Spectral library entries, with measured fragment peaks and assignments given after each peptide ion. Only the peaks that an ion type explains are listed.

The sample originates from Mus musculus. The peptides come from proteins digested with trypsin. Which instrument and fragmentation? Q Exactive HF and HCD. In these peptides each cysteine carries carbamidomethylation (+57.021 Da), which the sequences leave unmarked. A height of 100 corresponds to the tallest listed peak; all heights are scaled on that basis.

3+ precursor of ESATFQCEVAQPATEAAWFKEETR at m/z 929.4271
199.072:8.4 "b2-H2O"
217.082:6.2 "b2"
270.108:9.8 "b3-H2O"
276.134:12.0 "internal-FQ"
276.167:15.4 "y2"
288.118:6.4 "b3"
290.081:8.6 "internal-CE"
299.170:5.4 "internal-VAQ"
371.156:23.7 "b4-H2O"
389.148:13.9 "internal-CEV"
405.208:5.7 "y3"
418.139:5.1 "internal-QCE"
460.186:6.1 "internal-CEVA"
517.210:4.9 "internal-QCEV"
518.222:10.4 "b5-H2O"
534.253:6.6 "y4"
646.274:5.2 "b6-H2O"
662.351:9.7 "y5"
768.378:51.2 "y13++"
809.419:15.7 "y6"
823.403:9.4 "y14-H2O++"
823.893:19.5 "y14-NH3++"
832.407:4.9 "y14++"
867.925:24.2 "y15++"
917.456:7.8 "y16++"
981.979:6.0 "y17++"
982.480:10.2 "y17++ iso1"
995.488:18.3 "y7"
1061.995:13.7 "y18++"
1062.502:19.5 "y18++ iso1"
1066.531:11.2 "y8"
1117.516:12.2 "y19-NH3++"
1126.026:8.8 "y19++"
1137.573:20.1 "y9"
1199.548:6.0 "y20++"
1266.610:11.2 "y10"
1367.655:14.6 "y11"
1438.686:6.0 "y12"
1535.749:100.0 "y13"
1663.789:7.0 "y14"
1664.799:8.2 "y14 iso1"
1734.854:13.7 "y15"
Confidence: confident

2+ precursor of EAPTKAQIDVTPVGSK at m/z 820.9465
129.102:61.2 "y1-H2O"
130.086:7.6 "y1-NH3"
147.112:19.0 "y1"
171.112:13.4 "internal-PT-CO"
199.108:13.6 "internal-PT"
234.144:10.5 "y2"
291.166:33.0 "y3"
309.193:7.5 "internal-PTK-H2O"
327.202:57.9 "internal-PTK"
357.176:28.4 "internal-QID"
398.238:9.2 "internal-APTK"
469.277:7.6 "y5-H2O"
487.286:77.3 "y5"
580.314:16.0 "b6-H2O"
588.332:30.7 "y6"
598.320:16.1 "b6"
621.853:21.0 "y12++"
639.380:13.8 "internal-PTKAQI"
687.403:21.9 "y7"
720.906:100.0 "y14++"
726.378:11.9 "b7"
802.422:58.4 "y8"
811.938:66.3 "precursor-H2O++"
915.510:30.4 "y9"
936.481:9.0 "b9-H2O"
1026.540:19.3 "y10-NH3"
1043.574:36.6 "y10"
1114.610:68.1 "y11"
1136.600:7.2 "b11-H2O"
1154.596:12.2 "b11"
1242.691:13.3 "y12"
1343.746:7.3 "y13"
Confidence: confident

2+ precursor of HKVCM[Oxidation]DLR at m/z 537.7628
84.081:12.5 "imm K-NH3"
86.098:4.2 "imm L/I"
110.072:91.5 "imm H"
175.119:9.5 "y1"
248.151:13.7 "b2-H2O"
266.162:28.7 "b2"
288.204:100.0 "y2"
347.220:9.6 "b3-H2O"
365.231:11.7 "b3"
437.235:5.8 "y7-CH4SO++"
469.236:9.7 "y7++"
505.765:28.6 "precursor-CH4SO++"
710.295:8.0 "y5"
723.321:20.2 "b6-CH4SO"
745.366:47.5 "y6-CH4SO"
787.326:12.3 "b6"
809.365:32.8 "y6"
873.467:12.1 "y7-CH4SO"
937.458:6.1 "y7"
Confidence: confident

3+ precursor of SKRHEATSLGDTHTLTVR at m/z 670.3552
158.092:9.5 "y1-NH3"
175.119:39.8 "y1"
198.124:9.6 "b2-H2O"
216.134:38.6 "b2"
239.114:14.6 "internal-TH"
363.718:37.1 "y6++"
375.236:13.2 "y3"
405.235:31.1 "y7-H2O++"
405.715:11.3 "b7++"
414.238:36.1 "y7++"
440.223:21.7 "b8-H2O++"
449.229:16.1 "b8++"
488.319:32.2 "y4"
496.766:9.7 "b9-H2O++"
505.771:34.2 "b9++"
534.279:12.0 "b10++"
589.367:100.0 "y5"
591.796:11.5 "b11++"
633.319:10.4 "b12-H2O++"
638.343:10.4 "b5"
642.319:15.2 "b12++"
664.349:50.2 "precursor-H2O+++"
726.425:38.0 "y6"
761.371:10.9 "b14++"
827.478:38.8 "y7"
879.450:9.7 "b8-H2O"
897.466:13.3 "b8"
925.459:28.9 "y8-NH3"
942.491:15.9 "y8"
999.523:78.8 "y9"
1112.595:14.3 "y10"
1182.585:56.9 "b11"
1199.640:10.3 "y11"
1265.617:21.8 "b12-H2O"
Confidence: confident